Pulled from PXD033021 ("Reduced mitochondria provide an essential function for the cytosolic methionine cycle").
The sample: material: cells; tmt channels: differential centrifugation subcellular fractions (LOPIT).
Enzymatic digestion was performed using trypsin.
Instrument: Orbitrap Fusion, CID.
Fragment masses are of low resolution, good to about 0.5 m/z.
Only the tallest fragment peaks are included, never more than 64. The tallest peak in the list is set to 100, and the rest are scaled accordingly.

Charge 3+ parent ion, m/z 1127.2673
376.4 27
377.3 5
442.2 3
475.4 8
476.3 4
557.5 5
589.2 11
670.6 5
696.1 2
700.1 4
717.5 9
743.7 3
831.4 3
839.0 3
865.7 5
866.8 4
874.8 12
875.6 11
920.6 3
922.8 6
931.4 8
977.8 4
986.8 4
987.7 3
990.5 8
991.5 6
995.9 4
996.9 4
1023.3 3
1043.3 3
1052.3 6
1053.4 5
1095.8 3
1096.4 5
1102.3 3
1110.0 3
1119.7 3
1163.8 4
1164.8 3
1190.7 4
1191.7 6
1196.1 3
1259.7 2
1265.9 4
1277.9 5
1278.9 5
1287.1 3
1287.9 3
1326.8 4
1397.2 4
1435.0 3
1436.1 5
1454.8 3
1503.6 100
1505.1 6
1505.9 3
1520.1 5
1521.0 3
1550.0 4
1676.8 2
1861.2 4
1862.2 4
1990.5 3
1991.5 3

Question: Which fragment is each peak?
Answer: {"376.4": "y1", "377.3": "y1 M+1", "442.2": "b2", "475.4": "y2", "557.5": "b3", "589.2": "y3", "670.6": "b4", "696.1": "y10++", "717.5": "y4", "839.0": "b14++", "865.7": "b15-H2O++", "874.8": "b15++", "920.6": "b6", "931.4": "b16++", "977.8": "b7", "990.5": "y6", "991.5": "y6 M+1", "1043.3": "b18-H2O++", "1052.3": "b18++", "1095.8": "b19++", "1119.7": "y7", "1163.8": "b9", "1164.8": "b9 M+1", "1190.7": "y8", "1259.7": "y9-H2O", "1277.9": "y9", "1278.9": "y9 M+1", "1435.0": "b12", "1676.8": "b14", "1861.2": "b16", "1862.2": "b16 M+1"}

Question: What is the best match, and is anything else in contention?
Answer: [+229.1629]-IVDISYGGETGLNQAIELSAEC[+57.0215]LQNVK[+229.1629]
Confidence: firm, 99%
Lower-ranked matches: none

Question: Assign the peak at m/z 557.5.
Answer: At m/z 557.5 the ion is b3, which denotes the first 3 residues (IVD), charge 1+.